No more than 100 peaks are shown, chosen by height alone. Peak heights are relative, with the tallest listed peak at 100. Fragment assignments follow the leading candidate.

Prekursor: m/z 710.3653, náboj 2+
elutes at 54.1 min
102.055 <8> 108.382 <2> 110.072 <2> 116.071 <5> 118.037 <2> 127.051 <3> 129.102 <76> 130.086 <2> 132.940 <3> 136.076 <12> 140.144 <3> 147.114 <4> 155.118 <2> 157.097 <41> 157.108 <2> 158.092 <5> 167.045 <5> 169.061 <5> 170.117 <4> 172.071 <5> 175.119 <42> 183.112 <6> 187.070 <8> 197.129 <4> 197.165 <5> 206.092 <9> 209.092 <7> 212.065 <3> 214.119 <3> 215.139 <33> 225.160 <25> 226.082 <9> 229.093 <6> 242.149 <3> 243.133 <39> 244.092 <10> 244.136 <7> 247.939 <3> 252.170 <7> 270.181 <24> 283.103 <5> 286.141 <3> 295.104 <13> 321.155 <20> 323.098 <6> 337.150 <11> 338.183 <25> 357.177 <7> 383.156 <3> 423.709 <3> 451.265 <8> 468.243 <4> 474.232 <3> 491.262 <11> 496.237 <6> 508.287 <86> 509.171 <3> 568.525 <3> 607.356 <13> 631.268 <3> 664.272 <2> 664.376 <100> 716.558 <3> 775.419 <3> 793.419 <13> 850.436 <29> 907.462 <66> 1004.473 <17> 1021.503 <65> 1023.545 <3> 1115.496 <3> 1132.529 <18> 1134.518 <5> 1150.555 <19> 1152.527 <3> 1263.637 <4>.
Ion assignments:
y1	175.119
y2	338.183
y3	451.265
y4	508.287
y5	607.356
y6	664.376
y7	793.419
y8	850.436
y9	907.462
y10	1021.503
y11	1150.555
y12	1263.637
b2	157.097
b3	270.181
y1-H2O	157.108
y1-NH3	158.092
y2-NH3	321.155
y4-NH3	491.262
y10-NH3	1004.473
y11-H2O	1132.529
b3-H2O	252.170
b5-NH3	496.237
a2	129.102
internal GE-H2O	169.061
internal NG	172.071
internal GE	187.070
internal GVG	214.119
internal LE-CO	215.139
internal EN-H2O	226.082
internal NGG	229.093
internal LE	243.133
internal EN	244.092
internal EGV	286.141
internal LEN	357.177
Imm-E	102.055
Imm-Y	136.076
internal LE 13C	244.136
Ranked matches:
  GVLENGGEGVGLYR: 80%
  GVIENGGEGVGLYR: 15%
Precursor neutral mass: 1418.716 Da

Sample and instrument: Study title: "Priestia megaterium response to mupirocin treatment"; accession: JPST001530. Sample origin: Priestia megaterium NBRC 15308 = ATCC 14581. Digest: trypsin. Which instrument? Q Exactive.